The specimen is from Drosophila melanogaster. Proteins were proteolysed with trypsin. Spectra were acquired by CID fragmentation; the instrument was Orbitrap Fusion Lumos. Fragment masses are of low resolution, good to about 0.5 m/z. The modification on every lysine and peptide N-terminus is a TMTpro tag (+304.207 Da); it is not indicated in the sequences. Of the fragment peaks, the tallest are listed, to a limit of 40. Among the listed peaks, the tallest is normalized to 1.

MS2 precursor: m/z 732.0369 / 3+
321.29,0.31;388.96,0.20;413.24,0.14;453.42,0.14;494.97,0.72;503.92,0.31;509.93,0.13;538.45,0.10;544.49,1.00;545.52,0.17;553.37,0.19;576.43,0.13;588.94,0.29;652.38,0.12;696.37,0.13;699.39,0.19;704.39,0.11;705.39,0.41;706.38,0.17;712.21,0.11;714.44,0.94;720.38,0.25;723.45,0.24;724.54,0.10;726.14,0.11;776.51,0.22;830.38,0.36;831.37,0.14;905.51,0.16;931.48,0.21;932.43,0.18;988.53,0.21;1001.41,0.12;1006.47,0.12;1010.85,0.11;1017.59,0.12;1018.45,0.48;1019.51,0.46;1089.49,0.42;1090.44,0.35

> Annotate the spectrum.
1018.45 → y9
1089.49 → y10
705.39 → b4
830.38 → y7
1090.44 → y10 13C
503.92 → b7^2
588.94 → b9^2
776.51 → b5
988.53 → b7-H2O
931.48 → y8
706.38 → b4 13C
905.51 → b6
413.24 → y3
831.37 → y7 13C
453.42 → b6^2
576.43 → b3
509.93 → y9^2
1001.41 → y9-NH3 or b17-H2O^2
1006.47 → b7
1010.85 → b17^2
726.14 → parent-H2O^3

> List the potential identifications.
GTLEAETVASTTNSDTHR
Estimated confidence: confident, 99%